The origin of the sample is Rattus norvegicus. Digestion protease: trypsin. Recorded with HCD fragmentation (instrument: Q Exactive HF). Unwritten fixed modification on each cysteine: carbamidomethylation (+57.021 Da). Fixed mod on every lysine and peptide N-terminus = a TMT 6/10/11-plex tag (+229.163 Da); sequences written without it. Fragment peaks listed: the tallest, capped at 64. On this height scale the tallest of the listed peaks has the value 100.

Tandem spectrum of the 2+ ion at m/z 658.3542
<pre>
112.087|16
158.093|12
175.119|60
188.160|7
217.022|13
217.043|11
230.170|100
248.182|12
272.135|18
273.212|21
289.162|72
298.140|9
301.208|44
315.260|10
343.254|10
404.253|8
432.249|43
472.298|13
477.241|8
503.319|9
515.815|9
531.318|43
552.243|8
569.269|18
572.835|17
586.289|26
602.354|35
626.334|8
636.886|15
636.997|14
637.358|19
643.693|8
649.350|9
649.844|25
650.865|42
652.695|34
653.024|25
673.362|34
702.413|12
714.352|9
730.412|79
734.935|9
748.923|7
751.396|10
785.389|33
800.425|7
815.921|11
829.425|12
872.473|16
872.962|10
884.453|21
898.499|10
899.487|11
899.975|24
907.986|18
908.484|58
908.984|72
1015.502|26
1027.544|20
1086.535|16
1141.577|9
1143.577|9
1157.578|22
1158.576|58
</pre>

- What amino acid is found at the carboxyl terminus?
  Arginine (R)

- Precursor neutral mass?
  From (m/z − 1.00728) × 2 we get 1314.694 Da.

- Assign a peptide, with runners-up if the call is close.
  AMVAQPAENR
Probability correct: 99%

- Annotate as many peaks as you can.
  112.087 is imm R-NH3, 158.093 is y1-NH3, 175.119 is y1, 230.170 is intact tag, 272.135 is y2-NH3, 273.212 is a1, 289.162 is y2, 298.140 is internal-PAE, 301.208 is b1, 404.253 is a2, 432.249 is b2, 503.319 is a3, 531.318 is b3, 569.269 is y5-NH3, 586.289 is y5, 602.354 is b4, 649.350 is precursor-H2O²⁺, 649.844 is precursor-NH3²⁺, 702.413 is a5, 714.352 is y6, 730.412 is b5, 785.389 is y7, 884.453 is y8, 898.499 is b7, 1015.502 is y9, 1027.544 is b8, 1141.577 is b9

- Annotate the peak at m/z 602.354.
  That's b4 at m/z 602.354, in other words the first 4 residues (AMVA), charge 1+.

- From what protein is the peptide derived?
  Protein Niban 1 (Niban1, Q9ESN0), residues 328 to 337.

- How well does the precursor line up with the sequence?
  The expected m/z is 658.3531, making the error +1.6 ppm.

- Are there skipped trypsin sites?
  Missed sites: 0.